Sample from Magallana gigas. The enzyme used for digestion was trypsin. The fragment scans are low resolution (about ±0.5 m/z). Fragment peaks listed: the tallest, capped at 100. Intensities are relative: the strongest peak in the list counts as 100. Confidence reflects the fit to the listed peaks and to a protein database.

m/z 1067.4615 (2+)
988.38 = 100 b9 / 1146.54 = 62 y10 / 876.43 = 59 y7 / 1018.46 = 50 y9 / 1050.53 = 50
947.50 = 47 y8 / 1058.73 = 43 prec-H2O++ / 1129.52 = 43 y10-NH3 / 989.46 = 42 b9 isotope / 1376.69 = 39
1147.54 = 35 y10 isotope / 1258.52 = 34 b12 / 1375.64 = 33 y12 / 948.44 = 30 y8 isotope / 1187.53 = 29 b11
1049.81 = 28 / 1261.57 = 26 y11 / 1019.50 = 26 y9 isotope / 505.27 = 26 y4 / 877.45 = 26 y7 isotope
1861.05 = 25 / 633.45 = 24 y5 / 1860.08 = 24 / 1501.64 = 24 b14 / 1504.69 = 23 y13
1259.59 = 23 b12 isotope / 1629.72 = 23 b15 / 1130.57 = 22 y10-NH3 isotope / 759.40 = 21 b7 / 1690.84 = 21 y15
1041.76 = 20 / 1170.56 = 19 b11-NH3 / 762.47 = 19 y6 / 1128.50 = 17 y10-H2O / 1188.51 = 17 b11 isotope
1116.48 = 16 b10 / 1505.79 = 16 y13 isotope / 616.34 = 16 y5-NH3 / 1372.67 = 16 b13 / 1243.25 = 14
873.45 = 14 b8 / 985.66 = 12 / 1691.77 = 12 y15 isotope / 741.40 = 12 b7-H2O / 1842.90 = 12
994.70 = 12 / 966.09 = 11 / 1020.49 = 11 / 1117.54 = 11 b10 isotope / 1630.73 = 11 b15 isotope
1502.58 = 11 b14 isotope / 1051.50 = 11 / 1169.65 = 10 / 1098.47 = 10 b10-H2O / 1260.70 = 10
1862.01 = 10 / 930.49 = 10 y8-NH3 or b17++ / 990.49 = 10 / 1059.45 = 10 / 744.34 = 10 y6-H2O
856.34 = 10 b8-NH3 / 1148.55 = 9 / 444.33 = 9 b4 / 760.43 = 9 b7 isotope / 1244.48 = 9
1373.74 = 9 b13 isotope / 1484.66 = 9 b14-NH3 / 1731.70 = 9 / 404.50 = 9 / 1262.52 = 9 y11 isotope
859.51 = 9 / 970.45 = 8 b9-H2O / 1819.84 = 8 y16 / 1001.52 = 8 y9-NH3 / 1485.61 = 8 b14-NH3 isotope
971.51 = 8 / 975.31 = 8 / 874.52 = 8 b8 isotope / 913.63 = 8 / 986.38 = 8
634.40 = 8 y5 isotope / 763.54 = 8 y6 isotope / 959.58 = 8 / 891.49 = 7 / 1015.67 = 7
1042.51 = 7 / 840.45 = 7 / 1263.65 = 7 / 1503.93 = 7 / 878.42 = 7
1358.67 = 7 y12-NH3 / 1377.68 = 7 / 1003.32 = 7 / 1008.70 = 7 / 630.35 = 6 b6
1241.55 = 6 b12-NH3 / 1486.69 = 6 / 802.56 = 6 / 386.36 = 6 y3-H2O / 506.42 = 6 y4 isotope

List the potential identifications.
GKEEGEENDQAANEQTEQK (prob. 99%)